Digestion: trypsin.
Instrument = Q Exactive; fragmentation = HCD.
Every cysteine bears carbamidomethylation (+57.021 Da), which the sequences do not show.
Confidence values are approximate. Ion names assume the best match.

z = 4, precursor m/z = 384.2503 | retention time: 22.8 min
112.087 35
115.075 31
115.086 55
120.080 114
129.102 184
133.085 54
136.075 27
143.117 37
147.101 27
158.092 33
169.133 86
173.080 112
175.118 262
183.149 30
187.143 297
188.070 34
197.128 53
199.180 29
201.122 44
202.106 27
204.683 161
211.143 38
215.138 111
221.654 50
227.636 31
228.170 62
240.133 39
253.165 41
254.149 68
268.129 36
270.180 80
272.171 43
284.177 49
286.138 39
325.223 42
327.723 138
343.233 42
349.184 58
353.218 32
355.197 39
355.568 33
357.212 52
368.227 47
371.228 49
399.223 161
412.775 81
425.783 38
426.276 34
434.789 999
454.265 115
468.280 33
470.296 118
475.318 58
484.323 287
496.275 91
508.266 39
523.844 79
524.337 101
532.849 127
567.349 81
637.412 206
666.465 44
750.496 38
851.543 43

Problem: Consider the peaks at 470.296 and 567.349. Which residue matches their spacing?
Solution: With a residue mass of 97.053, proline (P) matches the gap of 97.053.

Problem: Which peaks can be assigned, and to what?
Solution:
ion	m/z
R-NH3 immonium	112.087
y1-NH3	158.092
int PV-CO	169.133
y1	175.118
int TL-CO	187.143
int PV	197.128
int VT	201.122
b2-NH3	211.143
int TL	215.138
b2	228.170
b5²⁺	284.177
y5²⁺	327.723
int KEL-H2O	353.218
y9³⁺	355.568
b3	357.212
y3-NH3	368.227
int KEL	371.228
y7-H2O²⁺	425.783
y7-NH3²⁺	426.276
y7²⁺	434.789
int KELP	468.280
b4	470.296
y8-H2O²⁺	475.318
y8²⁺	484.323
y9-H2O²⁺	523.844
y9²⁺	532.849
b5	567.349
y5-NH3	637.412
y6-NH3	750.496
y7-NH3	851.543

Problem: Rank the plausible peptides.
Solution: VKELPVTLLRPLR [high]

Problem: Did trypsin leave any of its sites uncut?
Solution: Total missed: 1 (after K2).